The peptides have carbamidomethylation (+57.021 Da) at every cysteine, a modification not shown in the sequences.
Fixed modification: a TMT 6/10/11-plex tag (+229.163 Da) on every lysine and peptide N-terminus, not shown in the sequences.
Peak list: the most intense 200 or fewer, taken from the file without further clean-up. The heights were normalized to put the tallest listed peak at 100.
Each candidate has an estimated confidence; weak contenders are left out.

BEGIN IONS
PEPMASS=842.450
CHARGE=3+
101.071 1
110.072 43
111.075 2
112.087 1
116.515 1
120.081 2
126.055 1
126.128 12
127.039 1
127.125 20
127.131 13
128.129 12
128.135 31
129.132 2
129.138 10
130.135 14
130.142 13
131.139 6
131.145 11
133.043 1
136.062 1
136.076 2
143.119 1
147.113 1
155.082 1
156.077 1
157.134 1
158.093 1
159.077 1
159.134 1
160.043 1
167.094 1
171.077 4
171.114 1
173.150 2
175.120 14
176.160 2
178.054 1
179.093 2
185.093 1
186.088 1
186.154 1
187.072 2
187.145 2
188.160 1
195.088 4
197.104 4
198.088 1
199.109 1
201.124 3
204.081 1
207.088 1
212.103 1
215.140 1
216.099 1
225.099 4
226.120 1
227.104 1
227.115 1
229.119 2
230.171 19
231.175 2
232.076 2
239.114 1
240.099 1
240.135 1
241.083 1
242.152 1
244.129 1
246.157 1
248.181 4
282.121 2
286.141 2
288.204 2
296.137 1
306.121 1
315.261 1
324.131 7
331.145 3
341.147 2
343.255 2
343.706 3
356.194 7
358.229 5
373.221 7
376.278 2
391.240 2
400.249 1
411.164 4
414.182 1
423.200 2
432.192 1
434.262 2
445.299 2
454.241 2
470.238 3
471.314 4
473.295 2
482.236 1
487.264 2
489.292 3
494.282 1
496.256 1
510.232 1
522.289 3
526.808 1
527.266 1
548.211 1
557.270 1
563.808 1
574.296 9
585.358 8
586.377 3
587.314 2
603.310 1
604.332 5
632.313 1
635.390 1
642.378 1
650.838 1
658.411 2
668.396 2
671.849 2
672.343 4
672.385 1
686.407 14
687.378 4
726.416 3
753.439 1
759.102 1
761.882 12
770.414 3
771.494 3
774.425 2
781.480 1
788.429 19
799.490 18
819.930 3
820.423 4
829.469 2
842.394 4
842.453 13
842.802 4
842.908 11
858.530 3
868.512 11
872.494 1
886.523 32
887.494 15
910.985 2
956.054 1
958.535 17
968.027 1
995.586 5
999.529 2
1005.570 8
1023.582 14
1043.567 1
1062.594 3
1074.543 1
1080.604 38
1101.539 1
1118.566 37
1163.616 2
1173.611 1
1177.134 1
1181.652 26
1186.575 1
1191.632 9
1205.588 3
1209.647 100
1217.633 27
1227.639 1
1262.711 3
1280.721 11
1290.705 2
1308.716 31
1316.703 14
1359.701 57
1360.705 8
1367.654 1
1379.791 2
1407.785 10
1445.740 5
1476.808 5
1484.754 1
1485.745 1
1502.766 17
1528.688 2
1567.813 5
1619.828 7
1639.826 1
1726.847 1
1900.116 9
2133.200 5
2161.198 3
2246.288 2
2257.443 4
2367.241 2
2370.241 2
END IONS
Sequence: QINTLSHGEVVCAVTISNPTR
How sure: confident
Other candidates: none close
Formula: C104[13C]4H182N31[15N]O35S
Cleavages seen: 19 of 20
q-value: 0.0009
Source protein: Transducin-like enhancer protein 3 (TLE3, Q04726)
Species: Homo sapiens
Neutral mass: 2524.328 Da
Stretches of unproven order: P19-T20
Marked peaks:
101.07	Imm-Q
110.07	Imm-H
111.08	Imm-H 13C
112.09	Imm-R-NH3
126.13	tag reporter
127.13	tag reporter
127.13	tag reporter
128.13	tag reporter
128.14	tag reporter
129.13	tag reporter
129.14	tag reporter
130.14	tag reporter
130.14	tag reporter
131.14	tag reporter
131.15	tag reporter
133.04	Imm-C(cam)
143.12	AV-CO internal
158.09	y1-NH3
159.08	GE-CO internal
167.09	HG-CO internal
171.11	AV internal
175.12	y1
187.07	GE internal
187.15	TL-CO internal
195.09	HG internal
197.10	SH-CO internal
198.09	NT-H2O internal
199.11	PT internal
201.12	LS internal
204.08	CA-CO internal
207.09	SH-H2O internal
212.10	NP internal
215.14	TL internal
216.10	NT internal
225.10	SH internal
229.12	EV internal
230.17	cleaved tag
231.18	cleaved tag 13C
232.08	CA internal
282.12	SHG internal
286.14	GEV internal
306.12	HGE-H2O internal
324.13	HGE internal
331.15	VCA internal
356.19	y3-NH3
358.23	b1
373.22	y3
411.16	SHGE internal
423.20	HGEV internal
432.19	CAVT internal
470.24	y4-NH3
471.31	b2
487.26	y4
557.27	y5-NH3
574.30	y5
585.36	b3
658.41	a4
668.40	b4-H2O
686.41	b4
687.38	y6
770.41	y7-H2O
771.49	a5
781.48	b5-H2O
788.43	y7
799.49	b5
819.93	b13++
820.42	y15++
842.45	precursor+++
858.53	a6
868.51	b6-H2O
886.52	b6
887.49	y8
910.99	b15-H2O++
958.54	y9
995.59	a7
1005.57	b7-H2O
1023.58	b7
1062.59	b8-H2O
1080.60	b8
1101.54	y10-NH3
1118.57	y10
1181.65	a9
1191.63	b9-H2O
1209.65	b9
1217.63	y11
1280.72	a10
1290.71	b10-H2O
1308.72	b10
1316.70	y12
1379.79	a11
1407.79	b11
1445.74	y13
1484.75	y14-H2O
1485.75	y14-NH3
1502.77	y14
1567.81	b12
1639.83	y15
1726.85	y16

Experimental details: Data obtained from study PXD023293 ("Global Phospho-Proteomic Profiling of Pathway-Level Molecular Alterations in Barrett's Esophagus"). Sampled organism(s): Homo sapiens. Sample conditions: material: esophageal biopsy; multiplexed: Barrett's esophagus, paired adjacent normal and non-Barrett's control biopsies. The digest was prepared with trypsin. Instrument: Q Exactive HF-X. Fragments with a clear isotope pattern were recalculated as singly charged ions.